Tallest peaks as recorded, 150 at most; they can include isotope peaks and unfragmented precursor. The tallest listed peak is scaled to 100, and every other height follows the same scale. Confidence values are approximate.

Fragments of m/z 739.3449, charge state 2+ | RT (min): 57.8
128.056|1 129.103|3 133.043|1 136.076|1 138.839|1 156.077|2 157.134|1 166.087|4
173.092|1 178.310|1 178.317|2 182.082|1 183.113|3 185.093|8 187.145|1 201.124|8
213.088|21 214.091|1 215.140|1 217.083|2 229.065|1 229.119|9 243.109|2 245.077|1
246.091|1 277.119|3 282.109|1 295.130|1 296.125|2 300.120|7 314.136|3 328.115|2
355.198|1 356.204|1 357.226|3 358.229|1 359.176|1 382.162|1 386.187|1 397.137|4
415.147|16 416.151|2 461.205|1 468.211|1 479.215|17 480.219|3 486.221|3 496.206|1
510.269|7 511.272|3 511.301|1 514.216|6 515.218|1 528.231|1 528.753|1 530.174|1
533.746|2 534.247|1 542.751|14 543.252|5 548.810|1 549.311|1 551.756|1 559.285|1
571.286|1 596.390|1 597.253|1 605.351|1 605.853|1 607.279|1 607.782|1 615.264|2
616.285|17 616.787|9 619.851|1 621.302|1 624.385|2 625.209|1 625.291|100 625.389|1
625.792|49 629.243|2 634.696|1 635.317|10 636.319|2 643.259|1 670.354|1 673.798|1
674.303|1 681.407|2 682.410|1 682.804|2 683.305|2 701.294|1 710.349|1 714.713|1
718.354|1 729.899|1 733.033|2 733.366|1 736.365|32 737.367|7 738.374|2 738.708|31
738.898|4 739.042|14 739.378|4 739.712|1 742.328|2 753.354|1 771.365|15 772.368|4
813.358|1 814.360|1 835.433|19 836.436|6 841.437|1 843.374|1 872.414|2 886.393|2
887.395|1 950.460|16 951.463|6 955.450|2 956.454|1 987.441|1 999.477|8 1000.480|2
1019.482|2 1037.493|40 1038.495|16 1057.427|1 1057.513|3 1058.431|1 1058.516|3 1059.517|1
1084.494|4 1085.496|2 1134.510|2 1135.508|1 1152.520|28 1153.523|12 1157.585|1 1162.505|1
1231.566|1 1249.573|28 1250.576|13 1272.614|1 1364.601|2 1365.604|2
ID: LDPDSN[Deamidated]VTRPSEF
Reliability: 99%
Mods: deamidation on N6 | Calculated mass: 1476.6733 Da | Explained intensity: 73% | Backbone bonds with an ion: 12 of 12 | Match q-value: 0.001 | Protein match: Aminopeptidase N (ANPEP, P15144) | Protein positions: 568-580 | Protein's organism: Homo sapiens | Neutral mass: 1476.675 Da
Interpreted peaks: y11++ 625.291, y11++ M+1 625.792, y9+ 1037.493, y6+ 736.365, y10+ 1152.520, y11+ 1249.573, int DP 213.088, y7+ 835.433, y4+ 479.215, y11-H2O++ 616.285, y8+ 950.460, int DPDS 415.147, y9+ M+1 1038.495, y11+ M+1 1250.576, y10+ M+1 1153.523, y5+ 635.317, b2+ 229.119, y11-H2O++ M+1 616.787, int PS 185.093, a2+ 201.124, b9+ 999.477, int PDS 300.120, y6+ M+1 737.367, y7+ M+1 836.436, int PDSN[Deamidated]V 514.216, y8+ M+1 951.463, y1+ 166.087, int VTR 357.226, y2-H2O+ 277.119, y4+ M+1 480.219, int PSE 314.136, b7+ 742.328, y12++ 682.804, b9+ M+1 1000.480, y6+ M+2 738.374, y12+ 1364.601, y10-H2O+ 1134.510, int DPD 328.115, y5+ M+1 636.319, y9-H2O+ 1019.482, y12++ M+1 683.305, int DPDS M+1 416.151, int PSE-H2O 296.125, a6+ 615.264, int SE 217.083, y12+ M+1 1365.604, y11-H2O+ 1231.566, y2+ 295.130, y12-H2O++ 673.798, y10-H2O+ M+1 1135.508, b5+ 528.231, int PDS-H2O 282.109, y12-H2O++ M+1 674.303, int DP M+1 214.091, int PDSN[Deamidated]V M+1 515.218, y3+ 382.162, y4-H2O+ 461.205, y6-H2O+ 718.354, b8+ 843.374, b6+ 643.259, int VTR M+1 358.229

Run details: Derived from Homo sapiens. Conditions of this sample: method: Orbitrap Fusion Lumos, chymotrypsin digest, EThcD. Peptides were produced with chymotrypsin as the protease. Tandem mass spectra were obtained by HCD.